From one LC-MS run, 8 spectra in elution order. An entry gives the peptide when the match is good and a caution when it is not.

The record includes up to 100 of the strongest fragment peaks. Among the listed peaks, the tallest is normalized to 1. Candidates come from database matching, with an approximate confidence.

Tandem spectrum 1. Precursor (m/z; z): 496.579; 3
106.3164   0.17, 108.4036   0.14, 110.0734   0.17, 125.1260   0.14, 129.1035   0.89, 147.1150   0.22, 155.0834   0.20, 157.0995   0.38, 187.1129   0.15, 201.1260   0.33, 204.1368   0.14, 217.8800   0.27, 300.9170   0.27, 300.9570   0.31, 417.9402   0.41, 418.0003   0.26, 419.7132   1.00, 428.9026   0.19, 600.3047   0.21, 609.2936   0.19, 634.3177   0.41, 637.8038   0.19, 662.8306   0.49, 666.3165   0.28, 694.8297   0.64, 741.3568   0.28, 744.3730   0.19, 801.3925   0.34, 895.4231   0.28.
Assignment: VGGGGGGRPDM(+15.99)AQAGGK
Confidence: 40%
Assigned peaks:
y1 147.1150
y2 204.1368
y13^2+ 609.2936
y14^2+ 637.8038
y15^2+ 666.3165
y16^2+ 694.8297
b2 157.0995
y2-NH3 187.1129
y15-CH4SO^2+ 634.3177
y16-CH4SO^2+ 662.8306
a2 129.1035

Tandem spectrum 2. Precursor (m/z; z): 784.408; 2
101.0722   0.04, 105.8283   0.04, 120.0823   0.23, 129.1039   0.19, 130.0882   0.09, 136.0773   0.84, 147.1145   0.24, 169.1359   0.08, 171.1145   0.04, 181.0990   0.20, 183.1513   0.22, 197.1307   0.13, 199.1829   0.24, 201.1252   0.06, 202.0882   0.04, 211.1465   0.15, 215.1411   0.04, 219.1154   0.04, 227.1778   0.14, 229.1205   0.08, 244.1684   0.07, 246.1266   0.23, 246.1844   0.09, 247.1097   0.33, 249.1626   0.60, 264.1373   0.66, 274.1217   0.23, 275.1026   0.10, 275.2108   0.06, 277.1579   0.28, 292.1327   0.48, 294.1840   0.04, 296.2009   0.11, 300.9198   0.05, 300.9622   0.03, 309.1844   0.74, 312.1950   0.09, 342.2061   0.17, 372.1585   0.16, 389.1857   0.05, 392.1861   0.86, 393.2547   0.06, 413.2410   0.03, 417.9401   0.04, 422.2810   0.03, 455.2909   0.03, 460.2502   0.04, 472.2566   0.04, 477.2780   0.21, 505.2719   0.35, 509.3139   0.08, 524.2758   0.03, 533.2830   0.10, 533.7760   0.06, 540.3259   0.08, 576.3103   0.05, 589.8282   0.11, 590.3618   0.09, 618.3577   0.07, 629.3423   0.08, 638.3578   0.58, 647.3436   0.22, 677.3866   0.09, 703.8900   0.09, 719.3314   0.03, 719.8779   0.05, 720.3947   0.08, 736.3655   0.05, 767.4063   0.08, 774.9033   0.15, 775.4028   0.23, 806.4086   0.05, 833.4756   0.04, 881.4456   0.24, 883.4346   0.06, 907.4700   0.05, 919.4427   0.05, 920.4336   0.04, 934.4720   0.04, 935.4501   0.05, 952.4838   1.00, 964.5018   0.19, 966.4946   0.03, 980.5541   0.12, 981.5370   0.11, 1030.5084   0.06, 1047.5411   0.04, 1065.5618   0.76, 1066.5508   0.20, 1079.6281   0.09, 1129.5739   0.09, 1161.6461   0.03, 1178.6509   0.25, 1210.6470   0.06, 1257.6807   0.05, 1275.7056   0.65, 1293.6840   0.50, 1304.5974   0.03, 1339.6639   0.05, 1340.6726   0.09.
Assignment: QYPLTGTEHFFVK via the M+1 peak
Confidence: 99%
Assigned peaks:
y1 147.1145
y2 246.1844
y3 393.2547
y4 540.3259
y5 677.3866
y7 907.4700
y8 964.5018
y9 1065.5618
y9^2+ 533.2830
y10 1178.6509
y10^2+ 589.8282
y11 1275.7056
y11^2+ 638.3578
y12^2+ 719.8779
b2 292.1327
b3 389.1857
y1-H2O 129.1039
y1-NH3 130.0882
y9-H2O 1047.5411
y9-H2O^2+ 524.2758
y11-H2O 1257.6807
y11-H2O^2+ 629.3423
b2-H2O 274.1217
b2-NH3 275.1026
b3-NH3 372.1585
b11-NH3 1304.5974
a1 101.0722
a2 264.1373
p-H2O^2+ 774.9033
p-NH3^2+ 775.4028
PLT-H2O internal 294.1840
PLT internal 312.1950
immonium F 120.0823
immonium Y 136.0773

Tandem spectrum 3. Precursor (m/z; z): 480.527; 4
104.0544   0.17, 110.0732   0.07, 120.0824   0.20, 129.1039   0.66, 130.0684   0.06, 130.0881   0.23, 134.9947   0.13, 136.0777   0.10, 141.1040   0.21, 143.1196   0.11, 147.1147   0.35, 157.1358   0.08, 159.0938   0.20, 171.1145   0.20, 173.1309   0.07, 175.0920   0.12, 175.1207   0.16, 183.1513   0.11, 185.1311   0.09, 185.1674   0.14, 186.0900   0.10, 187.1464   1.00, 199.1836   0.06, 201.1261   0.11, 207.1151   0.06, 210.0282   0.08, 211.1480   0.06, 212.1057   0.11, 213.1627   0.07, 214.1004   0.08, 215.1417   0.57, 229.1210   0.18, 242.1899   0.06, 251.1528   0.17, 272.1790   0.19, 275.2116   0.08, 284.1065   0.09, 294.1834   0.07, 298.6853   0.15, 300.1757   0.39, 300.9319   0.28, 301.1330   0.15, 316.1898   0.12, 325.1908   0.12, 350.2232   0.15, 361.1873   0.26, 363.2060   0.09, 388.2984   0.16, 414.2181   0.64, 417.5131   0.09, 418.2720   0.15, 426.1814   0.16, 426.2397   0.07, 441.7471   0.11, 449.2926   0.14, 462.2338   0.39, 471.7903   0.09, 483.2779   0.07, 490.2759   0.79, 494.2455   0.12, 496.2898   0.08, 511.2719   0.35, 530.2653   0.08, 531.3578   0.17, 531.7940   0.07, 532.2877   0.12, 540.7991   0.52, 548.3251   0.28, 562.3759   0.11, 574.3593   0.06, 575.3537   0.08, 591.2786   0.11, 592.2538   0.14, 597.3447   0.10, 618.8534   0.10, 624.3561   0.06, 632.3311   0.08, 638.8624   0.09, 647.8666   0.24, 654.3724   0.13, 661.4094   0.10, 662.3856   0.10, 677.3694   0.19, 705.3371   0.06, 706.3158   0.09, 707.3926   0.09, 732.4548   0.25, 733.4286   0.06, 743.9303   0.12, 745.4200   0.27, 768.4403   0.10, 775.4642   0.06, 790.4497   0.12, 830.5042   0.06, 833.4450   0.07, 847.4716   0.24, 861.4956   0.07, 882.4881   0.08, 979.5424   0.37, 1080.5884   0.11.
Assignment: IWNPLTITPNGHADLKK via the M+1 peak
Confidence: 99%
Assigned peaks:
y1 147.1147
y2 275.2116
y3 388.2984
y5 574.3593
y7 768.4403
y8 882.4881
y8^2+ 441.7471
y9 979.5424
y9^2+ 490.2759
y10 1080.5884
y10^2+ 540.7991
y11^2+ 597.3447
y12^2+ 647.8666
b2 300.1757
b3 414.2181
b4 511.2719
b5 624.3561
y1-H2O 129.1039
y1-NH3 130.0881
y10-H2O^2+ 531.7940
y10-NH3^2+ 532.2877
y12-H2O^2+ 638.8624
y14-H2O^2+ 743.9303
b4-NH3 494.2455
b6-H2O 707.3926
a2 272.1790
a4 483.2779
TIT internal 316.1898
NPL internal 325.1908
NPLT internal 426.2397
PNGHAD internal 592.2538
immonium H 110.0732
immonium W 159.0938

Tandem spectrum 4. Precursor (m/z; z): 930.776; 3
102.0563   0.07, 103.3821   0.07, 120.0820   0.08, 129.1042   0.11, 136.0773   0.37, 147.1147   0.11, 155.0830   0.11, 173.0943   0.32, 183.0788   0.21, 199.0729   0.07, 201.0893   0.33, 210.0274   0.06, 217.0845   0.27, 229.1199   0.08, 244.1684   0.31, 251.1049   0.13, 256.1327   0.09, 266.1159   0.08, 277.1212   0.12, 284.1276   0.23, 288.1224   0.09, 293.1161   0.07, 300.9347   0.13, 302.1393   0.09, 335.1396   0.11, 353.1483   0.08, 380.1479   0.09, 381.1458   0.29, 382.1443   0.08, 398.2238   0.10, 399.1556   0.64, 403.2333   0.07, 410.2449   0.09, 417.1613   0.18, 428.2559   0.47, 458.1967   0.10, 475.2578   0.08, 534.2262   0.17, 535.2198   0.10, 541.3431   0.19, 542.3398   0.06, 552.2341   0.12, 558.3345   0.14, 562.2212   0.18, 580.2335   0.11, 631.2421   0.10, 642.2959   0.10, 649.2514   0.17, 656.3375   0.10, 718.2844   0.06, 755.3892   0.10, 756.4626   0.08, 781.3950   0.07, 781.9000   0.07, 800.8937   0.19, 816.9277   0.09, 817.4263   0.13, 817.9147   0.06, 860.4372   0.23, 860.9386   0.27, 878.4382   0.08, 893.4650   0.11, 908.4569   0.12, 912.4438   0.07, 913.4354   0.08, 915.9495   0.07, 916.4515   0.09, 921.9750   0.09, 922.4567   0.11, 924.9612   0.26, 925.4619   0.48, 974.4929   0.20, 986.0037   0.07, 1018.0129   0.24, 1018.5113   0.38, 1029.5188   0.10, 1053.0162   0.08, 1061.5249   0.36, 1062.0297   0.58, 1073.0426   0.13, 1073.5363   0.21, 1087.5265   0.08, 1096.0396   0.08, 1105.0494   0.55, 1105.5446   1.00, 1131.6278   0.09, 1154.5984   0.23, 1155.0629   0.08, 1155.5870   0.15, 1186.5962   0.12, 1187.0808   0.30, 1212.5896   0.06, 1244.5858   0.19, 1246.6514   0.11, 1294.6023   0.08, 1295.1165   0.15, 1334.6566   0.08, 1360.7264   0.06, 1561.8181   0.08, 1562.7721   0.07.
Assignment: EATDYSSSVESASDIDDM(+15.99)LSKLPSPK via the M+2 peak
Confidence: 99%
Assigned peaks:
y1 147.1147
y2 244.1684
y4 428.2559
y5 541.3431
y7 756.4626
y10 1131.6278
y11 1246.6514
y14 1561.8181
y14^2+ 781.3950
y15^2+ 816.9277
y16^2+ 860.4372
y17^2+ 924.9612
y18^2+ 974.4929
y19^2+ 1018.0129
y20^2+ 1061.5249
y21^2+ 1105.0494
y24^2+ 1294.6023
b2 201.0893
b3 302.1393
b4 417.1613
b5 580.2335
y1-H2O 129.1042
y4-H2O 410.2449
y17-H2O^2+ 915.9495
y17-NH3^2+ 916.4515
y20-NH3^2+ 1053.0162
y21-CH4SO^2+ 1073.0426
y21-H2O^2+ 1096.0396
b2-H2O 183.0788
b3-H2O 284.1276
b4-H2O 399.1556
b5-H2O 562.2212
b6-H2O 649.2514
a1 102.0563
a2 173.0943
a5 552.2341
TD-H2O internal 199.0729
TD internal 217.0845
VE internal 229.1199
YS internal 251.1049
ATD internal 288.1224
TDY internal 380.1479
immonium Y 136.0773
y14^2+ isotope 781.9000
y15^2+ isotope 817.4263
y16^2+ isotope 860.9386
y17^2+ isotope 925.4619
y19^2+ isotope 1018.5113
y20^2+ isotope 1062.0297
y21-CH4SO^2+ isotope 1073.5363
y21^2+ isotope 1105.5446

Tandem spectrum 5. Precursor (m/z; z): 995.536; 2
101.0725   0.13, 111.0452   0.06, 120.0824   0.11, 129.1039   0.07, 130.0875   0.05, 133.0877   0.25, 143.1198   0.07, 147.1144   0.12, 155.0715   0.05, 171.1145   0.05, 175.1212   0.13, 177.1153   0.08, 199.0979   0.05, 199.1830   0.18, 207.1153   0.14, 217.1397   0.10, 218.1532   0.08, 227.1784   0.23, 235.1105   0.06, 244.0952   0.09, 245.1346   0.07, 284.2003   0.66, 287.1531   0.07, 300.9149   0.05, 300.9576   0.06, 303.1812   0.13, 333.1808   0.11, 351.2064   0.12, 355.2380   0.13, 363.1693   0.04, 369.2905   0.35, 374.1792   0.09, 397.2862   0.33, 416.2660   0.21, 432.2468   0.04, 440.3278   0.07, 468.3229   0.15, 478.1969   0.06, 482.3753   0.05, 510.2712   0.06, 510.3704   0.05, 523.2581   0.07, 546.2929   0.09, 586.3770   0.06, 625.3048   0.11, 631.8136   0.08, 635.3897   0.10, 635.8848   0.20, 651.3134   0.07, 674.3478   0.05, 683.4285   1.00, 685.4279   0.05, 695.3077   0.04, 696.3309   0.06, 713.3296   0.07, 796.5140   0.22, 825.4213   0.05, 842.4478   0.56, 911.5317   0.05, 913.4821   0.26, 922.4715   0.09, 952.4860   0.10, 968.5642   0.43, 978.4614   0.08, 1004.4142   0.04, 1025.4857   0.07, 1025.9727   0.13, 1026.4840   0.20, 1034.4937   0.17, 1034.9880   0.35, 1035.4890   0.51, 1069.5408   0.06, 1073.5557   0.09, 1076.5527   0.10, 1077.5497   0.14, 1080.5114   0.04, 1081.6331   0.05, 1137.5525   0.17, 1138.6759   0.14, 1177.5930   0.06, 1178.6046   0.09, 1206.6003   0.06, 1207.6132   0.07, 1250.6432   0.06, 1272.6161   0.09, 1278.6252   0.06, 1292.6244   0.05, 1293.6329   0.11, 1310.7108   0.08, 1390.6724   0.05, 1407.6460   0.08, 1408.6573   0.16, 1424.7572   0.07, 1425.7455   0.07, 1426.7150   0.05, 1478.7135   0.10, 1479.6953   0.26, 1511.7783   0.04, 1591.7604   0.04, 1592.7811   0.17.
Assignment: ILGILADDTYAPAQNVDAK via the M+2 peak
Confidence: 99%
Assigned peaks:
y1 147.1144
y2 218.1532
y3 333.1808
y4 432.2468
y5 546.2929
y6 674.3478
y8 842.4478
y9 913.4821
y10 1076.5527
y11 1177.5930
y12 1292.6244
y13 1407.6460
y14 1478.7135
y15 1591.7604
b2 227.1784
b3 284.2003
b4 397.2862
b5 510.3704
y1-H2O 129.1039
y1-NH3 130.0875
y8-NH3 825.4213
b14-H2O 1424.7572
b14-NH3 1425.7455
a2 199.1830
a4 369.2905
a5 482.3753
GILA internal 355.2380
PAQNV internal 510.2712
PAQNVD internal 625.3048
immonium Q 101.0725
y10 isotope 1077.5497
y11 isotope 1178.6046
y12 isotope 1293.6329
y13 isotope 1408.6573

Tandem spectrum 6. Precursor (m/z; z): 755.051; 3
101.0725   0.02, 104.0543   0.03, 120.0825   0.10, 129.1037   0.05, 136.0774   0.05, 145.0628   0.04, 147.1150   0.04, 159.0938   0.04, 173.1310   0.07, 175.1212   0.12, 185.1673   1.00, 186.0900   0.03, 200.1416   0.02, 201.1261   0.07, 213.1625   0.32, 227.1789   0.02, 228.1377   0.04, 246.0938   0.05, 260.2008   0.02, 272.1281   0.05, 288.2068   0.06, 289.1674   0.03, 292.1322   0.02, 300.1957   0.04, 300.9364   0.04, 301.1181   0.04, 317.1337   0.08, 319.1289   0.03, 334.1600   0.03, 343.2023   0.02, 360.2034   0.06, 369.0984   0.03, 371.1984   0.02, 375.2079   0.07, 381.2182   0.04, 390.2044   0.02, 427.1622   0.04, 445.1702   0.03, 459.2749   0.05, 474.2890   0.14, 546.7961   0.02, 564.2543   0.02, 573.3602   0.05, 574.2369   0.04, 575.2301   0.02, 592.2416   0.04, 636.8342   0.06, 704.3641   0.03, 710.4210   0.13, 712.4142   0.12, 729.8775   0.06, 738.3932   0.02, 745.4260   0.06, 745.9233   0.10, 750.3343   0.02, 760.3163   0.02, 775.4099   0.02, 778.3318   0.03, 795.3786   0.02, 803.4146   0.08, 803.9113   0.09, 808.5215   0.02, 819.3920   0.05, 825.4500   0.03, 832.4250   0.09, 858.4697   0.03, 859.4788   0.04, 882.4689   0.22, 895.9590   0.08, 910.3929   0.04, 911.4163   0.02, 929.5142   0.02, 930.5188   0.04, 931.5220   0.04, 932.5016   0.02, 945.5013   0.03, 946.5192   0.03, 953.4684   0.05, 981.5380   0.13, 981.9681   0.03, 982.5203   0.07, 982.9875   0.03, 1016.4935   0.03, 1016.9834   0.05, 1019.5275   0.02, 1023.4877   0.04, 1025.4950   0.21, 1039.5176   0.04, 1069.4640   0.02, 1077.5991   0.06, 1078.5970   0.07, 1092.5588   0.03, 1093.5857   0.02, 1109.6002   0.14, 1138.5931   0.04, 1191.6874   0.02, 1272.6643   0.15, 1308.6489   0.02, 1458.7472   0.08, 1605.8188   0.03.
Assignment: VISGN(+0.98)GQFWYQVGDHVWIR via the M+1 peak
Confidence: 90%
Assigned peaks:
y1 175.1212
y2 288.2068
y3 474.2890
y4 573.3602
y5 710.4210
y6 825.4500
y7 882.4689
y8 981.5380
y9 1109.6002
y10 1272.6643
y10^2+ 636.8342
y11 1458.7472
y11^2+ 729.8775
y12 1605.8188
y12^2+ 803.4146
y14^2+ 895.9590
y15^2+ 953.4684
y17^2+ 1025.4950
b2 213.1625
b3 300.1957
y17-H2O^2+ 1016.4935
y17-NH3^2+ 1016.9834
a2 185.1673
SG internal 145.0628
IS-CO internal 173.1310
GQ internal 186.0900
QV-CO internal 200.1416
IS internal 201.1261
QV internal 228.1377
VGD internal 272.1281
YQ internal 292.1322
N(+0.98)GQ internal 301.1181
FW internal 334.1600
immonium Q 101.0725
immonium F 120.0825
immonium Y 136.0774
immonium W 159.0938
y12^2+ isotope 803.9113

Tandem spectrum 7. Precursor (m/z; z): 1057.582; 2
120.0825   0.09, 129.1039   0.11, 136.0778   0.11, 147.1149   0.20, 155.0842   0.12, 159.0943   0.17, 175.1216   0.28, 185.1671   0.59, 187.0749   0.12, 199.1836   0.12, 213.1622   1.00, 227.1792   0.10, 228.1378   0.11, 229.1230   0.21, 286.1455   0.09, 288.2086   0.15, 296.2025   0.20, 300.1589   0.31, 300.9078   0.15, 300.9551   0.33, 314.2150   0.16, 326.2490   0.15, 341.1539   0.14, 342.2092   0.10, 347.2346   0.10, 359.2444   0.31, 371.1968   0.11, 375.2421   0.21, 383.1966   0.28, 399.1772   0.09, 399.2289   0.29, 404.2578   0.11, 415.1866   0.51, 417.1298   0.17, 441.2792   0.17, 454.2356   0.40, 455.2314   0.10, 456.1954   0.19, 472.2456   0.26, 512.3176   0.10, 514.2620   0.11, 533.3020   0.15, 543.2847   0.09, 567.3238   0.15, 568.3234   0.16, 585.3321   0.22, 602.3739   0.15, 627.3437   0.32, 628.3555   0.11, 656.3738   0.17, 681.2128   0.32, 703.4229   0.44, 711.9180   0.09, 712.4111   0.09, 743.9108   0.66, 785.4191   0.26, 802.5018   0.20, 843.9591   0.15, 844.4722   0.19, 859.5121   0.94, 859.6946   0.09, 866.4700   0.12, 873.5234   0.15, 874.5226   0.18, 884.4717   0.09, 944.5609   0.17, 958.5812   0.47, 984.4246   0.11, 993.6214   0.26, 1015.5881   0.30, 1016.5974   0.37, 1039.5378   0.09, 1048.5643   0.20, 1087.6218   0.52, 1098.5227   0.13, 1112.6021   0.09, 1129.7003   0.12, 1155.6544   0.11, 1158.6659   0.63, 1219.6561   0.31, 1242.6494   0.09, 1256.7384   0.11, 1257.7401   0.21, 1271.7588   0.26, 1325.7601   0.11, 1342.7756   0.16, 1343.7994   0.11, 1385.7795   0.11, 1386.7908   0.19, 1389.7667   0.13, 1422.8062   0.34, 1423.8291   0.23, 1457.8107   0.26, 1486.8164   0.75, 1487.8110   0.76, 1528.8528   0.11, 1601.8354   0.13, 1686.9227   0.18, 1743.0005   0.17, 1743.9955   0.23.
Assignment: VIIDADPGIDDSLAM(+15.99)LVALR via the M+1 peak
Confidence: 99%
Assigned peaks:
y1 175.1216
y2 288.2086
y3 359.2444
y11 1219.6561
y13 1389.7667
y14 1486.8164
y14^2+ 743.9108
y15 1601.8354
b2 213.1622
b3 326.2490
b4 441.2792
b5 512.3176
b6 627.3437
y11-CH4SO 1155.6544
y13-CH4SO 1325.7601
a2 185.1671
p-NH3^2+ 1048.5643
GID internal 286.1455
IDA internal 300.1589
IID internal 342.2092
DPGI internal 383.1966
IDAD internal 415.1866
y14 isotope 1487.8110

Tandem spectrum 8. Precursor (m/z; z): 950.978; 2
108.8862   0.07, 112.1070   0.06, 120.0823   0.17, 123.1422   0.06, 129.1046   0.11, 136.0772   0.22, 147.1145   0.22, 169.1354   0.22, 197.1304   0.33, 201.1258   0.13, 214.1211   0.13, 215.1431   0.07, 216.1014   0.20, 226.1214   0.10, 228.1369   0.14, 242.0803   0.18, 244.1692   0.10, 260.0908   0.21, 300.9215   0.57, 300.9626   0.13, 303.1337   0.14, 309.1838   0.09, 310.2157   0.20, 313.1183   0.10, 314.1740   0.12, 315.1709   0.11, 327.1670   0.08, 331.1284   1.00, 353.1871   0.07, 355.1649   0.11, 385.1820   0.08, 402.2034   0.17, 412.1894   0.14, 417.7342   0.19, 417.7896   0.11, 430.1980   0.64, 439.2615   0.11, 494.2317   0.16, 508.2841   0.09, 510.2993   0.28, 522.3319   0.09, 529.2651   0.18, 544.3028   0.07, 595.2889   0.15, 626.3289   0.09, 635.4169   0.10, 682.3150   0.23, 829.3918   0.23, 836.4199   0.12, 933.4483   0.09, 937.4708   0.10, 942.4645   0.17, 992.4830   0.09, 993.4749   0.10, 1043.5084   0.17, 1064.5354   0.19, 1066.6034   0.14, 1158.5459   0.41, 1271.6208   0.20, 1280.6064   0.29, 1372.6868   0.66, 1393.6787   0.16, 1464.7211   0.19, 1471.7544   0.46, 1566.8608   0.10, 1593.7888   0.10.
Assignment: N(+0.98)SGAVVTLDTLFSTMSEK
Confidence: 98%
Assigned peaks:
y1 147.1145
y4 494.2317
y5 595.2889
y6 682.3150
y7 829.3918
y8 942.4645
y9 1043.5084
y10 1158.5459
y11 1271.6208
y12 1372.6868
y13 1471.7544
b3 260.0908
b4 331.1284
b5 430.1980
b6 529.2651
y1-H2O 129.1046
b3-H2O 242.0803
b4-H2O 313.1183
b5-H2O 412.1894
a4 303.1337
a5 402.2034
TL-H2O internal 197.1304
VT internal 201.1258
TL internal 215.1431
SGA internal 216.1014
GAV internal 228.1369
SGAV internal 315.1709
immonium F 120.0823

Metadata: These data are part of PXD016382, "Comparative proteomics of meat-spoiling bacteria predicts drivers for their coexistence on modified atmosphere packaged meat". Recorded for this sample: material: bacterial cells; medium: meat simulation medium; time: exponential growth phase. Digestion of the proteins employed trypsin. Acquisition details: instrument Q Exactive HF-X, fragmentation HCD.